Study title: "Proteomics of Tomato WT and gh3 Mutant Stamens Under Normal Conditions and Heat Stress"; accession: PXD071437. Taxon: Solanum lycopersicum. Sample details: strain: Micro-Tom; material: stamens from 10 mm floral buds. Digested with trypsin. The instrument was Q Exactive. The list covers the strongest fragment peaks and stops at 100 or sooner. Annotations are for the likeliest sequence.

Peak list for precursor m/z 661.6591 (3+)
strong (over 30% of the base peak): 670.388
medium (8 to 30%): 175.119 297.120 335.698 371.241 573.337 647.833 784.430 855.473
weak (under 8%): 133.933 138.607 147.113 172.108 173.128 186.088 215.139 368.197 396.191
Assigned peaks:
670.388 y6
371.241 y3
784.430 y7
175.119 y1
573.337 y5
297.120 b3-17
855.473 y8
335.698 y6^2
186.088 int(AN)
396.191 b4-17
172.108 a2
Best candidate: QANVNANTNSNANPTTPVR - very likely
Elemental formula: C79H131N29O31 | Precursor error: -0.6 ppm | Share of listed intensity explained: 84% | Bonds covered: 6 of 18 | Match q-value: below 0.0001 | Observed mass: 1981.955 Da